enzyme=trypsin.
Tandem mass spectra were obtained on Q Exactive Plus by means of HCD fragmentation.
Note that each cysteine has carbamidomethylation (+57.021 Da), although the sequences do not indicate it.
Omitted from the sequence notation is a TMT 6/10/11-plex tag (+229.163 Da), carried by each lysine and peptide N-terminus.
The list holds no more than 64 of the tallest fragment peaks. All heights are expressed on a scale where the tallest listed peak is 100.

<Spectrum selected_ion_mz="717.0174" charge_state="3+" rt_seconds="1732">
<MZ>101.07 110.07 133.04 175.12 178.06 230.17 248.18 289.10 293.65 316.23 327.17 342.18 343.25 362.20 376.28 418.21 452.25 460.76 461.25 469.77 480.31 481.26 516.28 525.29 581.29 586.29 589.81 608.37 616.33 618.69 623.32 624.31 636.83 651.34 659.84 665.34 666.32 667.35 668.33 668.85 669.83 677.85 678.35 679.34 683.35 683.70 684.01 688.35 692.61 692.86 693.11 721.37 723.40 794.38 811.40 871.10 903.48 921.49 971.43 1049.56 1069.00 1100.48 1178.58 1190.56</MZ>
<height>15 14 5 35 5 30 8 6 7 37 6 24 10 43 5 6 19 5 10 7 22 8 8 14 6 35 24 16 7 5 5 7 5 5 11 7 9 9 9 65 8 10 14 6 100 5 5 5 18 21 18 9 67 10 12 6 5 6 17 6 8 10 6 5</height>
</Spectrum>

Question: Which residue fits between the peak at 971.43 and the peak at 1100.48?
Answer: The distance between the peaks is 129.05, which fits the residue mass of glutamate (E), 129.04.

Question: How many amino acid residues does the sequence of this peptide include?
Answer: Residues: 17.

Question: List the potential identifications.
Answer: LHQDPTQECQPPAAGDR (prob. 99%)

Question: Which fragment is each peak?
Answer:
- 101.07: imm. Q
- 110.07: imm. H
- 133.04: imm. C(cam)
- 175.12: y1
- 230.17: whole tag
- 289.10: int. CQ
- 293.65: y6(2+)
- 327.17: int. PTQ
- 342.18: y7(2+)
- 343.25: b1
- 362.20: b4(2+)
- 418.21: y4
- 452.25: b6-18(2+)
- 461.25: b6(2+)
- 480.31: b2
- 516.28: b7-18(2+)
- 525.29: b7(2+)
- 581.29: b8-17(2+)
- 586.29: y6
- 589.81: b8(2+)
- 608.37: b3
- 665.34: y7-18
- 666.32: y7-17
- 669.83: b9(2+)
- 683.35: y7
- 723.40: b4
- 794.38: y8-17
- 811.40: y8
- 903.48: b6-18
- 921.49: b6
- 971.43: y9
- 1049.56: b7
- 1100.48: y10

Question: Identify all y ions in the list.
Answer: y1, y4, y6, y7, y8, y9 and y10.